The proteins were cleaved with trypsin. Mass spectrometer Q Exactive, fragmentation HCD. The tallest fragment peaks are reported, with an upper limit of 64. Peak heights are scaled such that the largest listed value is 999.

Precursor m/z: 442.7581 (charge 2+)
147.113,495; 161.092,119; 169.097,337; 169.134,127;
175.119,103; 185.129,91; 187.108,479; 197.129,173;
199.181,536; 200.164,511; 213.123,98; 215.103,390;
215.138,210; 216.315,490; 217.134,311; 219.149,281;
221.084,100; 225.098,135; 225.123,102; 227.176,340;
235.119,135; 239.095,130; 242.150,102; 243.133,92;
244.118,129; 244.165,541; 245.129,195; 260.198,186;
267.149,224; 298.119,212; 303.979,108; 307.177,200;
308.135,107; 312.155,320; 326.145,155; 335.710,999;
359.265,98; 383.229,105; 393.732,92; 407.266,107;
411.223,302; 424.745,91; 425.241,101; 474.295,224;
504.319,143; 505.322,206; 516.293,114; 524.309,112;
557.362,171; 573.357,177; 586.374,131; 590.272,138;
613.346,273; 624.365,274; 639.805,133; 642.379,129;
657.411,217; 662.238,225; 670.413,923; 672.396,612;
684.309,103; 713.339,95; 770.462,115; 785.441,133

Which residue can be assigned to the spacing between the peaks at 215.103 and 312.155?
Between the peaks lies a gap of 97.052, matching proline (P), for which the residue mass is 97.053.

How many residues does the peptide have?
8 amino acid residues.

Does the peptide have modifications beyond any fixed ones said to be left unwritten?
No, nothing to report.

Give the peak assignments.
147.11  y1 +K
260.20  y2 +L
359.27  y3 +V
474.30  y4 +D
573.36  y5 +V
670.41  y6 +P
335.71  y6++
785.44  y7 +D
215.10  b2 +VD
312.16  b3 +P
411.22  b4 +V
187.11  a2
383.23  a4
524.31  int PVDVL

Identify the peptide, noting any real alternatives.
VDPVDVLK - 99%